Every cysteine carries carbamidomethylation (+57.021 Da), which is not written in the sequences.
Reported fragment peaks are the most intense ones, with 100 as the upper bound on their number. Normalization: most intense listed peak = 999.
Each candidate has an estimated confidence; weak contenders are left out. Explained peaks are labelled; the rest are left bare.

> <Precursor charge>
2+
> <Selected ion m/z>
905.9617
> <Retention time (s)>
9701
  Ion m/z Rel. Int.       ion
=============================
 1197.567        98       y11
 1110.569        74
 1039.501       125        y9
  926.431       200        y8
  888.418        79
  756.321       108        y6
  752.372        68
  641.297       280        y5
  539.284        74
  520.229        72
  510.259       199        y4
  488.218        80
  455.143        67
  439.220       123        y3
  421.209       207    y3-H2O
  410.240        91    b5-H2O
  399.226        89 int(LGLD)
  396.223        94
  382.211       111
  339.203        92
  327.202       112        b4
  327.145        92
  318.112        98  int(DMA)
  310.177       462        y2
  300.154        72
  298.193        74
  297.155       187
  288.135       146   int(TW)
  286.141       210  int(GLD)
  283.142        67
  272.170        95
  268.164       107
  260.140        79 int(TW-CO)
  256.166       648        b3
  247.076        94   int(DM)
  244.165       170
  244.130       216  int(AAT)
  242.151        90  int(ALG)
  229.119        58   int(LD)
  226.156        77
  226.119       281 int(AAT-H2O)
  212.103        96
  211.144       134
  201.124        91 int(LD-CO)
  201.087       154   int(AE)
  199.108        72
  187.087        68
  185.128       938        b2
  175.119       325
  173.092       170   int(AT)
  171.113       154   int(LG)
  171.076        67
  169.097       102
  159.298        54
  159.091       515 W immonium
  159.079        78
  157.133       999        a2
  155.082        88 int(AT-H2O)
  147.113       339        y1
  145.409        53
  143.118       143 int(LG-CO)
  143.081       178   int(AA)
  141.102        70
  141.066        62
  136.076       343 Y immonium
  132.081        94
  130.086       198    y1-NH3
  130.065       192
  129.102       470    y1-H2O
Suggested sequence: AIAATWSALGLDMAEYK
Probability: 0.99
Other contenders: n/a
PTMs: none
Theoretical neutral mass: 1809.8971 Da
Share of listed intensity explained: 73%
Bonds covered: 12 of 16
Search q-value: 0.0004
From protein: Dynein-1-beta heavy chain, flagellar inner arm I1 complex (DHC10, Q9MBF8)

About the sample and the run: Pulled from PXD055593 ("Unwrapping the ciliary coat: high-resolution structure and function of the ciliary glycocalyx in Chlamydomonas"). Sample source (organism): Chlamydomonas reinhardtii. Conditions of this sample: strain: M32; genotype: wild type; material: isolated cilia. The protease used was trypsin. These are HCD spectra acquired on Q Exactive HF.